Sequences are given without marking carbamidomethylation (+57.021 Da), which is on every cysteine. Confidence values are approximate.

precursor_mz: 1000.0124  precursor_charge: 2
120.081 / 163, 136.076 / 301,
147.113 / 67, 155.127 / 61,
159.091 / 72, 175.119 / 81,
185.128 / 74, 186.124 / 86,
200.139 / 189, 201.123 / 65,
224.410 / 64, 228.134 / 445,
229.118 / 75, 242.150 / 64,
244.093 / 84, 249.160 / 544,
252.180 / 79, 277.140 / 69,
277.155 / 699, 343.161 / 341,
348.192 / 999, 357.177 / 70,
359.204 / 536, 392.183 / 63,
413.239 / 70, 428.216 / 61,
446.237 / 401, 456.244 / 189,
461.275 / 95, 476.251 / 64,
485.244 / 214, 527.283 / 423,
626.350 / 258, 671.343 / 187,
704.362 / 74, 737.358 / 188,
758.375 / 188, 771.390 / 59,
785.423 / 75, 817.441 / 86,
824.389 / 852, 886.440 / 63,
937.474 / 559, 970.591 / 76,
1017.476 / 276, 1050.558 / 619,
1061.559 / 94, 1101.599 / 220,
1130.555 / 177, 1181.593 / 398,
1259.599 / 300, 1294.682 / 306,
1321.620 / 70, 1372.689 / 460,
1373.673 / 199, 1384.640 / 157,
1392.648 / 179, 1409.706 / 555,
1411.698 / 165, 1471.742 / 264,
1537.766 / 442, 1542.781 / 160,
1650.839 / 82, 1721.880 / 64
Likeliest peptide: YLALQDLMLLSQYSPSR at M+1
Probability correct: 90%
Other possibilities: -
Mods: none | Calculated monoisotopic mass: 1997.0292 Da | Share of listed intensity explained: 57% | Backbone bonds with an ion: 13 of 16 | Protein: Nucleoporin NDC1 (NDC1, Q9BTX1) | Residues: 329-345 | Taxon: Homo sapiens | Order not shown by the fragments: Y1-L2, Q12-Y13, P15-S16
Peak labels: y1+ 175.119; y3+ 359.204; y4+ 446.237; y6+ 737.358; y7+ 824.389; y8+ 937.474; y9+ 1050.558; y10+ 1181.593; y11+ 1294.682; y12+ 1409.706; y13+ 1537.766; y14+ 1650.839; y15+ 1721.880; b2+ 277.155; b3+ 348.192; b4+ 461.275; b6+ 704.362; b7+ 817.441; a2+ 249.160; internal LA 185.128; internal LS 201.123; internal DL 229.118; internal LQ 242.150; internal QD 244.093; internal LQD 357.177; internal ALQD 428.216; Imm-Y 136.076

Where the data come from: Species sampled: Homo sapiens. Experimental condition: material: cells; strain: 143B.TK- and its rho0 derivative (mixed); method: SILAC labelling, Q Exactive; silac mix: rho0 cells versus parental 143B.TK- cells. Peptides were generated by digestion with trypsin. The spectra were recorded with HCD fragmentation.